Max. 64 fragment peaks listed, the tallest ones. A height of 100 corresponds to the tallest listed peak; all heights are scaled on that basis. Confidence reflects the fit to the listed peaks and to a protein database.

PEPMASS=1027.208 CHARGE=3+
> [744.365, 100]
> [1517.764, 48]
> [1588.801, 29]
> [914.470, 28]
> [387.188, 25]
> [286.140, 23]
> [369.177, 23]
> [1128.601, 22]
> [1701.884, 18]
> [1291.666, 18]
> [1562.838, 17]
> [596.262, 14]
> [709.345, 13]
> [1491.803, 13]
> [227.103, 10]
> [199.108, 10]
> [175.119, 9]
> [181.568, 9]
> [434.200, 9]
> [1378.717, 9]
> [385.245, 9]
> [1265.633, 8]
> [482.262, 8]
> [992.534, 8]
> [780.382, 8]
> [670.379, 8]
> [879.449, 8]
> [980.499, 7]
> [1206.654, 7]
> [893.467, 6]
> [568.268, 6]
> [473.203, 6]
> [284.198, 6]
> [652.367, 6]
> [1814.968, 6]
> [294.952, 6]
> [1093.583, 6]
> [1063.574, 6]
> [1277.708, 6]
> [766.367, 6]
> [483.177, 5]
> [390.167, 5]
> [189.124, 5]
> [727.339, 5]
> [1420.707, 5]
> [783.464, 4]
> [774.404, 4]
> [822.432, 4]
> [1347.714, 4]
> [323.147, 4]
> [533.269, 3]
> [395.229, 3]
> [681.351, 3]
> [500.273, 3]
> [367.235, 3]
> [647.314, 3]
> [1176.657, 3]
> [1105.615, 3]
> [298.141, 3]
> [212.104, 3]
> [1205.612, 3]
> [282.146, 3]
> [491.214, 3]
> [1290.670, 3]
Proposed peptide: DK(+42.01)TLK(+42.01)IC(+57.02)ANHIIAPEYTLK(+42.01)PNVGSDR, fairly high
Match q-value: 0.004 | Measured neutral mass: 3078.602 Da
Peak labels:
ion	m/z
y1	175.119
PE-28 internal	199.108
PN internal	212.104
PE internal	227.103
LK(+42.01) internal	284.198
b2	286.140
APE internal	298.141
ANH internal	323.147
K(+42.01)TL-18 internal	367.235
b3-18	369.177
K(+42.01)TL internal	385.245
b3	387.188
PEY internal	390.167
y4	434.200
b4-18	482.262
C(+57.02)ANH internal	483.177
PEYT internal	491.214
b4	500.273
y5	533.269
y6	647.314
b5-18	652.367
b5	670.379
b11-17^2	681.351
y7-17	727.339
y7	744.365
PEYTLK(+42.01) internal	774.404
b6	783.464
y8	914.470
y10	1128.601
y21^2	1205.612
b10	1265.633
y22^2	1290.670
y11	1291.666
b11	1378.717
y12	1420.707
b12	1491.803
y13	1517.764
b13	1562.838
y14	1588.801
y15	1701.884
y16	1814.968

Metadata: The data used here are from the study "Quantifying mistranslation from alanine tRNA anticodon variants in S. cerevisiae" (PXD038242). The material is from Saccharomyces cerevisiae. Conditions of this sample: material: cells; medium: medium lacking leucine and uracil. The peptides come from proteins digested with trypsin. The peptide ions were fragmented by HCD; the mass spectrometer was Orbitrap Eclipse.